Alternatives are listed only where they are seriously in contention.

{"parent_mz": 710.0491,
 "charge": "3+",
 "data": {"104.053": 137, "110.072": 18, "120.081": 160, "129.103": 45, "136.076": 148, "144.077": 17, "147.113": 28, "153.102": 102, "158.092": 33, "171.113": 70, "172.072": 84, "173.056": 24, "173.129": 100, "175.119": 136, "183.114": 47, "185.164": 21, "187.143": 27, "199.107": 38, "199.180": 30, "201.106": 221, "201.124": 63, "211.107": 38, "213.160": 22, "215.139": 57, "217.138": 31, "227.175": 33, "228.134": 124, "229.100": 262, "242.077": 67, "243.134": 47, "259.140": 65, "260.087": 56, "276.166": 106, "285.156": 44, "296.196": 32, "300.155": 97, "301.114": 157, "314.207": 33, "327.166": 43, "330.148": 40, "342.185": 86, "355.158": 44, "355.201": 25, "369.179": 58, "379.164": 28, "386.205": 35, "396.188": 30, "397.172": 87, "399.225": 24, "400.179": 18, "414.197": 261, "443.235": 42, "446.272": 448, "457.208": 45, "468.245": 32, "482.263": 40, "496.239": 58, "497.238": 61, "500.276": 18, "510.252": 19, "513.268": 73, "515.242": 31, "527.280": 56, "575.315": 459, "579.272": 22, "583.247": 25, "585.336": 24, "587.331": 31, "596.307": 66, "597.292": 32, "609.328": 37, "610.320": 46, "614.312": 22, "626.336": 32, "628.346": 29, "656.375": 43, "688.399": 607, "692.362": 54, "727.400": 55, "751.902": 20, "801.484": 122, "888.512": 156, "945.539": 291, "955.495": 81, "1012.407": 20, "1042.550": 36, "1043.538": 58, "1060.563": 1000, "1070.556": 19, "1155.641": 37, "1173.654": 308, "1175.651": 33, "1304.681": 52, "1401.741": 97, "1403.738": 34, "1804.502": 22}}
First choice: INGEIVTPMLN[Deamidated]GSILEGITR
ID confidence: 99%
Runners-up: none
Modified residues: deamidation on N11 | Chemical formula: C92H158N24O31S | Precursor mass error: +0.4 ppm | Matched intensity: 82% | Bonds covered: 17 of 19 | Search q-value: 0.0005 | Source protein: Branched-chain-amino-acid aminotransferase 2 (ilvK, P39576) | Protein's organism: Bacillus subtilis | Observed mass: 2127.125 Da | Residues the ladder does not order: I1-N2, G17-I18
Peak assignments: y1 at 175.119; y2 at 276.166; y4 at 446.272; y5 at 575.315; y6 at 688.399; y7 at 801.484; y8 at 888.512; y9 at 945.539; y10 at 1060.563; y11 at 1173.654; y11^2 at 587.331; y12 at 1304.681; y13 at 1401.741; y14^2 at 751.902; b2 at 228.134; b3 at 285.156; b4 at 414.197; b5 at 527.280; b7 at 727.400; b9 at 955.495; y1-NH3 at 158.092; y2-NH3 at 259.140; y10-H2O at 1042.550; y10-NH3 at 1043.538; y11-H2O at 1155.641; y13-H2O^2 at 692.362; b2-NH3 at 211.107; b4-H2O at 396.188; b4-NH3 at 397.172; b5-NH3 at 510.252; b6-NH3 at 609.328; a4 at 386.205; internal NG-CO at 144.077; internal GI at 171.113; internal NG at 172.072; internal N[Deamidated]G at 173.056; internal VT-CO at 173.129; internal VT-H2O at 183.114; internal IV-CO at 185.164; internal IT-CO at 187.143; internal TP at 199.107; internal IL-CO at 199.180; internal PM-CO at 201.106; internal VT at 201.124; internal IV at 213.160; internal IT at 215.139; internal IL at 227.175; internal PM at 229.100; internal N[Deamidated]GS-H2O at 242.077; internal EI at 243.134; internal N[Deamidated]GS at 260.087; internal IVT-H2O at 296.196; internal GEI at 300.155; internal NGE at 301.114; internal IVT at 314.207; internal TPM at 330.148; internal PML at 342.185; internal GEIV at 399.225; internal TPML at 443.235; internal PMLN[Deamidated] at 457.208; imm(M) at 104.053

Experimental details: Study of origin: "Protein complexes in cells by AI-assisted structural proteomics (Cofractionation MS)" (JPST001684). In terms of species, the sample is from Bacillus subtilis subsp. subtilis str. 168. Sample conditions: strain: 168. Cleaved with trypsin. Acquisition was done on Q Exactive.